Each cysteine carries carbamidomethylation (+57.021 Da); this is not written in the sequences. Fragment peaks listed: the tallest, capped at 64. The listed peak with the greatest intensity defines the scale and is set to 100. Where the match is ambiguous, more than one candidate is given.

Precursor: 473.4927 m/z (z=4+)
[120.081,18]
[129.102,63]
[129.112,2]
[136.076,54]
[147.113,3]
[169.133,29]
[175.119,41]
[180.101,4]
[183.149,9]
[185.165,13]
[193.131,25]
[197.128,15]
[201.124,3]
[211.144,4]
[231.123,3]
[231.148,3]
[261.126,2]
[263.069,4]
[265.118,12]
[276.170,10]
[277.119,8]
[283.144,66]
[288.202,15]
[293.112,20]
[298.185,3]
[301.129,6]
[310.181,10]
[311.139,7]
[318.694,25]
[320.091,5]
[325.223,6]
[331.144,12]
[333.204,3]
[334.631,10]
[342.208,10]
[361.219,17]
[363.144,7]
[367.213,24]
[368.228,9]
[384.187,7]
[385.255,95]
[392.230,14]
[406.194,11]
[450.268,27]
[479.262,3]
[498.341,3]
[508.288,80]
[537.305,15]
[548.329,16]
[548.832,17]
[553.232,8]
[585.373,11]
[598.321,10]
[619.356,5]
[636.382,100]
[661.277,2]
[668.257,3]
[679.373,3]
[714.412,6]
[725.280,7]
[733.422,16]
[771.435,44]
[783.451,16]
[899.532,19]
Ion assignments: 175.119 y1 +R | 288.202 y2 +I | 385.255 y3 +P | 193.131 y3^2+ | 498.341 y4 +I | 585.373 y5 +S | 714.412 y6 +E | 771.435 y7 +G | 899.532 y8 +K | 450.268 y8^2+ | 548.329 y10^2+ +PV | 293.112 b2 +YE | 406.194 b3 +I | 553.232 b4 +M[Oxidation] | 668.257 b5 +D | 725.280 b6 +G | 368.228 y3-NH3 | 661.277 b6-CH4SO | 265.118 a2 | 320.091 internal M[Oxidation]DG | 325.223 internal PVK | 598.321 internal PVKGES | 129.112 immonium R | 136.076 immonium Y | 548.832 y10^2+ isotope
Candidates:
1. YEIM[Oxidation]DGAPVKGESIPIR: fairly high
Error: -7.4 ppm
Organism: Homo sapiens
Observed mass: 1889.942 Da
Order not fixed by the main ion series: Y1-E2, P8-V9

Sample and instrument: Taxon: Homo sapiens. Proteins were subjected to digestion with trypsin. For these spectra the fragmentation method was HCD.